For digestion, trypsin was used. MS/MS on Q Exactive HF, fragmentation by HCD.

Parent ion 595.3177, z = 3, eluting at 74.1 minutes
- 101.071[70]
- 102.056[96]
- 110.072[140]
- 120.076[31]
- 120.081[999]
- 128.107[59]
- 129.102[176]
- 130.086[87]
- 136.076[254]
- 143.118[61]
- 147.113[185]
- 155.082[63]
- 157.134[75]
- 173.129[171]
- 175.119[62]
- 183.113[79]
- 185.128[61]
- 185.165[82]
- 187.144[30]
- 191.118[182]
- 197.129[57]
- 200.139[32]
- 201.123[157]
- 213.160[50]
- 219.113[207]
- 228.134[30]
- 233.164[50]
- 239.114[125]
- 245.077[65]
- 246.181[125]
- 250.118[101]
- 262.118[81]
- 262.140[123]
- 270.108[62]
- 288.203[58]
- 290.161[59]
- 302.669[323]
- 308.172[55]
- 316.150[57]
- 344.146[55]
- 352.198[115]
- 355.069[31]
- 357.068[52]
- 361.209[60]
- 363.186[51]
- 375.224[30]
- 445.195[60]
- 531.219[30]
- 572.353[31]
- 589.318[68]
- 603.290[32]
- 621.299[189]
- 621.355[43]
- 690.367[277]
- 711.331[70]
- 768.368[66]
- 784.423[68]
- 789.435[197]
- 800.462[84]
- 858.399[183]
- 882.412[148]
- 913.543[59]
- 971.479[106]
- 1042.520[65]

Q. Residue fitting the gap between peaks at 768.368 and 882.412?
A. Observed 114.044, residue mass 114.043, matched to asparagine (N).

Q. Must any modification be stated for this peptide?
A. Modifications to report: none.

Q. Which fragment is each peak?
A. y1 at 147.113, y2 at 246.181, y3 at 375.224, y5 at 589.318, y6 at 690.367, y7 at 789.435, b2 at 239.114, b3 at 352.198, b6 at 621.299, b7 at 768.368, b8 at 882.412, y1-H2O at 129.102, y1-NH3 at 130.086, b6-H2O at 603.290, internal PG at 155.082, internal VT-CO at 173.129, internal VT-H2O at 183.113, internal LV-CO at 185.165, internal NL-CO at 200.139, internal VT at 201.123, internal LV at 213.160, internal NL at 228.134, internal DE at 245.077, internal FN at 262.118, internal PGD at 270.108, internal TVD at 316.150, internal VDE at 344.146, internal TVDE at 445.195, internal PGDFN at 531.219, immonium E at 102.056, immonium H at 110.072, immonium F at 120.081

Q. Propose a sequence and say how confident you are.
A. HTIPGDFNLVTVDEVK [high, 90%]

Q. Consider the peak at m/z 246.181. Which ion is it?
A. m/z 246.181 is due to y2, that is, the last 2 residues (VK), charge 1+.